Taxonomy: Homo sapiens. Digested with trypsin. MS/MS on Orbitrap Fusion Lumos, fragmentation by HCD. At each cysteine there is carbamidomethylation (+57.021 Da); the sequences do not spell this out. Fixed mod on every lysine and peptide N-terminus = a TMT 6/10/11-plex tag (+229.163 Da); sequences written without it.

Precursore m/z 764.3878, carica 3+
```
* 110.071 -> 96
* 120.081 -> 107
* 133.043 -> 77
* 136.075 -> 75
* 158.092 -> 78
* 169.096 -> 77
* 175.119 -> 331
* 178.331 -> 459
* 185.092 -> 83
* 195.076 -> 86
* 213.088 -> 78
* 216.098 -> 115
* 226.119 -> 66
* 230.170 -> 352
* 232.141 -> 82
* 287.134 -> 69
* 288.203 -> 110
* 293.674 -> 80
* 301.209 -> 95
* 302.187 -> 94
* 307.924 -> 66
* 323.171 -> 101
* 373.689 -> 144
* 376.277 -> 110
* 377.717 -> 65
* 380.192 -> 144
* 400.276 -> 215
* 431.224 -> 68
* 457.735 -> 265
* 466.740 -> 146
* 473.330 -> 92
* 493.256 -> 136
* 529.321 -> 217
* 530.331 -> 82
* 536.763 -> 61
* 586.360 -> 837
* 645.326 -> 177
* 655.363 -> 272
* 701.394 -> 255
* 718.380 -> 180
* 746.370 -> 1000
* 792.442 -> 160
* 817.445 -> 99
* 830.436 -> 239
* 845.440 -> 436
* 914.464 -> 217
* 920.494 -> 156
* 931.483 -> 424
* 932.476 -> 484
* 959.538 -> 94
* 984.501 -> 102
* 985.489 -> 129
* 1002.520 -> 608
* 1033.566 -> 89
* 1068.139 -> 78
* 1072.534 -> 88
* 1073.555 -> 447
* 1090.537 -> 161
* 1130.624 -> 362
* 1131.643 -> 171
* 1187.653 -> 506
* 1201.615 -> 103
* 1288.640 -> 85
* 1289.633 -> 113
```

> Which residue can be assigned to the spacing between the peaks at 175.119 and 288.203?
Between the peaks lies a gap of 113.084, matching leucine or isoleucine (L/I), for which the residue mass is 113.084.

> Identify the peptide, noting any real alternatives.
AVEGCVSASQAATEDGQLLR (firm, 99%)

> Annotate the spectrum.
{"y1 +R": 175.119, "y2 +L": 288.203, "y5 +GQL": 586.360, "y6 +D": 701.394, "y7 +E": 830.436, "y8 +T": 931.483, "y9 +A": 1002.520, "y10 +A": 1073.555, "y11 +Q": 1201.615, "y12 +S": 1288.640, "b1 +A": 301.209, "b2 +V": 400.276, "b3 +E": 529.321, "b5 +GC": 746.370, "b6 +V": 845.440, "b7 +S": 932.476, "b9 +AS": 1090.537, "b11 +QA": 1289.633, "y1-NH3": 158.092, "y8-NH3²⁺": 457.735, "y9-H2O": 984.501, "y9-NH3²⁺": 493.256, "b7-H2O": 914.464, "b8-H2O": 985.489, "b9-H2O": 1072.534, "a5": 718.380, "a6": 817.445, "SQ internal": 216.098, "ASQ internal": 287.134, "imm C(cam)": 133.043, "tag ion": 230.170}

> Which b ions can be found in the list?
b1, b2, b3, b5, b6, b7, b9 and b11.

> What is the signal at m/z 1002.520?
m/z: 1002.520 | Ion: y9 | Description: the last 9 residues (ATEDGQLLR), charge 1+

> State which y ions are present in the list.
y1, y2, y5, y6, y7, y8, y9, y10, y11 and y12.